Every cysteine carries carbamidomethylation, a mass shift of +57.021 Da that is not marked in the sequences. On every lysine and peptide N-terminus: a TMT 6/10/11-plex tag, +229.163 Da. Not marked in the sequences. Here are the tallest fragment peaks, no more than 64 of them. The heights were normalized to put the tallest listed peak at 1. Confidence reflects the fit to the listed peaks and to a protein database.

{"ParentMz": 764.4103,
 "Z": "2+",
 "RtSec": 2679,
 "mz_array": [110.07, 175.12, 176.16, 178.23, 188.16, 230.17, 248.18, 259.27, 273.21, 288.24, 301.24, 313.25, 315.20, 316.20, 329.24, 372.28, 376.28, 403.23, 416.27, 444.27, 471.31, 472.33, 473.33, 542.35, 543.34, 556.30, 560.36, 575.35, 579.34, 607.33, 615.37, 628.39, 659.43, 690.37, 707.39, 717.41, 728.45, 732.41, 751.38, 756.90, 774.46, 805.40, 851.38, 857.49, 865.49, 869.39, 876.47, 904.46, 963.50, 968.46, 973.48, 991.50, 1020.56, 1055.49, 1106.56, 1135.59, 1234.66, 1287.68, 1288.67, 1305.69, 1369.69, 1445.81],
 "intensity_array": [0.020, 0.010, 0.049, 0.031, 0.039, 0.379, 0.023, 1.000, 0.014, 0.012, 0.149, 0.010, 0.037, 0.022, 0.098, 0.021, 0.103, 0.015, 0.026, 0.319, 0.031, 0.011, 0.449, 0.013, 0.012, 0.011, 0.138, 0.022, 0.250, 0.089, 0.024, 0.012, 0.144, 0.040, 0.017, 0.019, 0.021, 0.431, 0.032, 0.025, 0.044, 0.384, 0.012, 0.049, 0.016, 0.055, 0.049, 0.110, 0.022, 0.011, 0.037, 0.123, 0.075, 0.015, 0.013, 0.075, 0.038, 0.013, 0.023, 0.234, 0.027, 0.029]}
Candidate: VDYM(ox)DVSPK
Posterior probability: 0.99
Mods: oxidation on M4; Elemental formula: C62[13C]8H112N12[15N]2O21S; Error: +0.3 ppm; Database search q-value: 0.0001; Order taken from the database: none
Ion assignments: y2 at 473.33; p-CH4SO++ at 732.41; b5-CH4SO at 805.40; cleaved tag at 230.17; b2 at 444.27; a3 at 579.34; a1 at 301.24; y4 at 659.43; y3 at 560.36; b7-CH4SO at 991.50; y6-NH3 at 904.46; y1 at 376.28; b1 at 329.24; b3 at 607.33; y7-CH4SO at 1020.56; y8-CH4SO at 1135.59; b5 at 869.39; y6-CH4SO at 857.49; y5 at 774.46; b4-CH4SO at 690.37; a2 at 416.27; b7 at 1055.49; y3-H2O at 542.35; y3-NH3 at 543.34; b5-H2O at 851.38; b6 at 968.46

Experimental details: The sample derives from Bacillus subtilis PY79. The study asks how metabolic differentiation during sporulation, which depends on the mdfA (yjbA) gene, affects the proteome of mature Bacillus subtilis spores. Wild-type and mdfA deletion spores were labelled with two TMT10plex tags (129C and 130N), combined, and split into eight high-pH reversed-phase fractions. Recorded for this sample: strain: PY79; material: mature spores; extract: high pH reversed-phase peptide fraction; fraction: 3. The digesting enzyme was trypsin. Source instrument: Orbitrap Fusion.